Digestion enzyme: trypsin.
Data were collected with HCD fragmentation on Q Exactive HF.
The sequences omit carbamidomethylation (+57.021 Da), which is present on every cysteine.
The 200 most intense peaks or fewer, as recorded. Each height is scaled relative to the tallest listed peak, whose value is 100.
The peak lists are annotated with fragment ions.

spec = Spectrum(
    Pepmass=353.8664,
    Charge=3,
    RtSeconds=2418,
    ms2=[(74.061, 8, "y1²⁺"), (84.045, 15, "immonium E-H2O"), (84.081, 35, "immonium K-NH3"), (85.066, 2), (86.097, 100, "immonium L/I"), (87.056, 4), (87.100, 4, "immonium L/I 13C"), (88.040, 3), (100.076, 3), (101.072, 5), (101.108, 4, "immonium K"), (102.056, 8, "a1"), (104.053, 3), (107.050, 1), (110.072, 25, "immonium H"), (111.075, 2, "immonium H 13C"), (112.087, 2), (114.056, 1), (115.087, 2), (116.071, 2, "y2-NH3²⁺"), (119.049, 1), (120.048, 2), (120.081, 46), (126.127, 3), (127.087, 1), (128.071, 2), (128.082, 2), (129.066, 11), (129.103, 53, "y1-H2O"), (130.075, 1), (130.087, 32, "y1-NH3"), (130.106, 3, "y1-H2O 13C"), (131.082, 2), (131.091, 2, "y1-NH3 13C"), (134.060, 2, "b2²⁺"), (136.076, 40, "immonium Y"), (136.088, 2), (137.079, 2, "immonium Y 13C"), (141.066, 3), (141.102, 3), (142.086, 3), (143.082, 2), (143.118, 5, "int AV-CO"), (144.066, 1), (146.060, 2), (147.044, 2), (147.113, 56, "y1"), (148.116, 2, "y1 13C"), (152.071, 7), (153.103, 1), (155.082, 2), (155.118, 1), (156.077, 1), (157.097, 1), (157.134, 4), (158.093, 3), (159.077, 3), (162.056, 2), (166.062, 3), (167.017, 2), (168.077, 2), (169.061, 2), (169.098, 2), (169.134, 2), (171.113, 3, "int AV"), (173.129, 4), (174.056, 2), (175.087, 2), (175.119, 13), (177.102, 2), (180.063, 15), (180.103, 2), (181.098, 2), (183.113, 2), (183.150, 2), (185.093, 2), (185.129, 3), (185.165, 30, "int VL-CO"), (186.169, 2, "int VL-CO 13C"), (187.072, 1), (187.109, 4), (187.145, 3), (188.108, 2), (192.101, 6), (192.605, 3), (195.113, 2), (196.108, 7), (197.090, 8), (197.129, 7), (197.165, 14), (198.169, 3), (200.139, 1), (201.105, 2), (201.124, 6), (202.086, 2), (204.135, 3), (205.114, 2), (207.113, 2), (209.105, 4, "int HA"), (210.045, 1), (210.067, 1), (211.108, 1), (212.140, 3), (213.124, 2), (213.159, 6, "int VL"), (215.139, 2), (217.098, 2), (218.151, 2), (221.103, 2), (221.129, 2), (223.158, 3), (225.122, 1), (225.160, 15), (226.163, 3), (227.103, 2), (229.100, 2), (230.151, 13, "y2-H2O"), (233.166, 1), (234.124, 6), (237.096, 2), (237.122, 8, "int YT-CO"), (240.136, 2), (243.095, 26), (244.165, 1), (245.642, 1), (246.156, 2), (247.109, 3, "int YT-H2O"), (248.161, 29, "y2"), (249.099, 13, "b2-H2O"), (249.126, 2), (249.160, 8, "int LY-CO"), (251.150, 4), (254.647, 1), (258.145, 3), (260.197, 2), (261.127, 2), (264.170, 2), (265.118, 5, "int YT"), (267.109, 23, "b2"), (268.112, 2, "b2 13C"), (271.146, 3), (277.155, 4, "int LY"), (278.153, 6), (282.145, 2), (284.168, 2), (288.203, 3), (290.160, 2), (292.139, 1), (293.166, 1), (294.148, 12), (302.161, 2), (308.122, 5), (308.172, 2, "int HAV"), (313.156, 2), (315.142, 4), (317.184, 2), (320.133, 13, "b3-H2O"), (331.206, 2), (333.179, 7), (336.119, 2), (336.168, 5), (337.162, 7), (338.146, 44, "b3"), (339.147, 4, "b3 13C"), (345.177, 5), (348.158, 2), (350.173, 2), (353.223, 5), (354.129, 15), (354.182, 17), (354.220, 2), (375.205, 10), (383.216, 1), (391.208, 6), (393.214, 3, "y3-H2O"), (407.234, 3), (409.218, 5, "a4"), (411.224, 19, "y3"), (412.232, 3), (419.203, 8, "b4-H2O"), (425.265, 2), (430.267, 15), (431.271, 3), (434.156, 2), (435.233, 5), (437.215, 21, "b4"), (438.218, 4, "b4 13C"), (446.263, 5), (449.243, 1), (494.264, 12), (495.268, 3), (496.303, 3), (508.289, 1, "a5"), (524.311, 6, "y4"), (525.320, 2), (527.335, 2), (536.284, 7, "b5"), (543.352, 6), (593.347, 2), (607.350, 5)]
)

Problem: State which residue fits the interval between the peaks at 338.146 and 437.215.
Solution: The step is 99.069; valine (V) has residue mass 99.068 and matches it.

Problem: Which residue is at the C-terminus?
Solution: Lysine, i.e. K.

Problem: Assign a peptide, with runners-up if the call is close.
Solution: EHAVVLYTK, 99%